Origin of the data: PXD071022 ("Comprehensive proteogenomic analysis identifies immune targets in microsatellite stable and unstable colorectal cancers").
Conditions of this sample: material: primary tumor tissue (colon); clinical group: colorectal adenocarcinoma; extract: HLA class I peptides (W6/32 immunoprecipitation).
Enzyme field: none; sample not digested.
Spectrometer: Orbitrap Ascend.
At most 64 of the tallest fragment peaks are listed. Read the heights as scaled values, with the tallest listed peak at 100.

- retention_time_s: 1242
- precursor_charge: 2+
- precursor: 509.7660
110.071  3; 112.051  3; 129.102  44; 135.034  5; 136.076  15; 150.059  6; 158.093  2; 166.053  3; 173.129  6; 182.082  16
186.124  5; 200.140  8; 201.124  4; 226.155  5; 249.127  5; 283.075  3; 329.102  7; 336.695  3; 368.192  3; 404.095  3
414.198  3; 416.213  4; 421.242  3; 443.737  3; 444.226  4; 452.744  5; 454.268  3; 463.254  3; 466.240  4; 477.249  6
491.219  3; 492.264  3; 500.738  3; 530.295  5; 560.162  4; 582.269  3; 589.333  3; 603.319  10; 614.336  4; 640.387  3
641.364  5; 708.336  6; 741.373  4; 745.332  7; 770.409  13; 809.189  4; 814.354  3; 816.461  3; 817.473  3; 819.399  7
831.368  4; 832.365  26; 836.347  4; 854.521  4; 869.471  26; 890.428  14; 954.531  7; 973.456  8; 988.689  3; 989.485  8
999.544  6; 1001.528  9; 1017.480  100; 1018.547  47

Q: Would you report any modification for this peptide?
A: No.

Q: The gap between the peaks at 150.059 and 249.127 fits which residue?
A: Observed 99.068, residue mass 99.068, matched to valine (V).

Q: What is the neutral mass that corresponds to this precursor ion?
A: By the relation M = (m/z − 1.00728) × 2, M is 1017.517 Da.

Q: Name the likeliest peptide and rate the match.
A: KASEPKEVM, 0.99

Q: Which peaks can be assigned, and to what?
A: 150.059 is y1, 200.140 is b2, 249.127 is y2, 416.213 is b4, 603.319 is y5, 641.364 is b6, 770.409 is b7, 819.399 is y7, 869.471 is b8, 890.428 is y8

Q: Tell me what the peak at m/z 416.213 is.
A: The ion observed at m/z 416.213 is b4. It represents the first 4 residues (KASE), charge 1+.